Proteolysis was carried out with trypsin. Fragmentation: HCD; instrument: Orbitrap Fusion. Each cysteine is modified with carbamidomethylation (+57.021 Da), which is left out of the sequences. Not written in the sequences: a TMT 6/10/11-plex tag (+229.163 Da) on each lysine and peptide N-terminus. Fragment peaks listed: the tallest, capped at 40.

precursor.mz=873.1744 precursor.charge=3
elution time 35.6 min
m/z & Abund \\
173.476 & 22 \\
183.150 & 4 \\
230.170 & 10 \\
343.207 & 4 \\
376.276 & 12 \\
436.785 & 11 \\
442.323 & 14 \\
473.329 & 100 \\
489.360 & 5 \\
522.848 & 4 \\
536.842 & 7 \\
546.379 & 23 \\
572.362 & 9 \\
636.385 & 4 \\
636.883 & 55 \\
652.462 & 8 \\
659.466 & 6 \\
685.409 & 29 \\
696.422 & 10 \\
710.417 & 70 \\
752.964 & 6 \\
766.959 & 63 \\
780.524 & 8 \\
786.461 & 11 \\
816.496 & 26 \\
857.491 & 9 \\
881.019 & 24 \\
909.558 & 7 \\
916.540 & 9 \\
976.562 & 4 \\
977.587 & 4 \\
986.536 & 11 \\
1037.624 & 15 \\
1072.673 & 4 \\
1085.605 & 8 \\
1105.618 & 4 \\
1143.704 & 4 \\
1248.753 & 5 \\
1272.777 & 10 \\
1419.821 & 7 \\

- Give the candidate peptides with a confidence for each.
  KIGDSLAEFLVEATPDPK - confident, 99%

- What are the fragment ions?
  230.17 -> whole tag; 343.21 -> y4²⁺; 376.28 -> y1; 436.79 -> b4²⁺; 473.33 -> y2; 536.84 -> b6²⁺; 572.36 -> b7²⁺; 636.88 -> b8²⁺; 685.41 -> y4; 710.42 -> b9²⁺; 766.96 -> b10²⁺; 786.46 -> y5; 816.50 -> b11²⁺; 857.49 -> y6; 881.02 -> b12²⁺; 916.54 -> b13²⁺; 986.54 -> y7; 1072.67 -> b6; 1085.61 -> y8; 1419.82 -> b9

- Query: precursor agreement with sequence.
  Compared with the calculated m/z (873.1734), the error amounts to +1.2 ppm.